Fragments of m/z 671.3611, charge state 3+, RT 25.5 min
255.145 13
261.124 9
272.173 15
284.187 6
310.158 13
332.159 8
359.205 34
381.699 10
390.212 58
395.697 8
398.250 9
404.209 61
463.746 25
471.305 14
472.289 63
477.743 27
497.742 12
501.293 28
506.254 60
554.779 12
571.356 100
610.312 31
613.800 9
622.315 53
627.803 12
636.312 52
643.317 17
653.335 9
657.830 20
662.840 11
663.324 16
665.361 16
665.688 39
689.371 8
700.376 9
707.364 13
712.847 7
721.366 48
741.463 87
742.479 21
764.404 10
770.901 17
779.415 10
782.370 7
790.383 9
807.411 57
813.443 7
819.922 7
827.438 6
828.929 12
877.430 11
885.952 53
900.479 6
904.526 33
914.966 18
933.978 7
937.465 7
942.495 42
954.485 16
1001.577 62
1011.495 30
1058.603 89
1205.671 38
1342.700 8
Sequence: KLNEQGHFGPYAVVLSPR
Confidence in the match: 99%
Other candidates: -
Modifications: none
Chemical formula: C92H142N26O25
Calculated monoisotopic mass: 2011.0639 Da
Matched intensity: 77%
Cleavages seen: 14 of 17
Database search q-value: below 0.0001
Precursor neutral mass: 2011.061 Da
Order taken from the database: G6-H7, A12-V13, P17-R18
Assignments:
255.145,y2-NH3
261.124,internal-PY
272.173,y2
332.159,internal-PYA
359.205,y3
395.697,b7-NH3++
404.209,b7++
472.289,y4
477.743,b8++
497.742,b9-NH3++
501.293,y9++
506.254,b9++
554.779,b10++
571.356,y5
627.803,b11-NH3++
636.312,b11++
663.324,b12-NH3++
665.361,precursor-H2O+++
665.688,precursor-NH3+++
700.376,y13++
712.847,b13-NH3++
721.366,b13++
741.463,y7
764.404,y14++
770.901,b14++
779.415,a7
790.383,b7-NH3
807.411,b7
819.922,y15-H2O++
827.438,b15++
828.929,y15++
877.430,y16-NH3++
885.952,y16++
904.526,y8
933.978,y17-NH3++
942.495,y17++
954.485,b8
1001.577,y9
1011.495,b9
1058.603,y10
1205.671,y11

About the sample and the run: organism=Myxococcus xanthus. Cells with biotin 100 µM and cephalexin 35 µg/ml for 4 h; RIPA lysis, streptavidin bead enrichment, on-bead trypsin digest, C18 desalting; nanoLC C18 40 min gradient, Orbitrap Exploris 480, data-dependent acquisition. The sample: material: cells; treatment: biotin 100 µM and cephalexin 35 µg/ml; time: 4 h; medium: 1% CTT liquid medium; extract: streptavidin enrichment of biotinylated proteins, on-bead tryptic digest. Digested with trypsin. Fragment spectra were generated by HCD and measured on Orbitrap Exploris 480.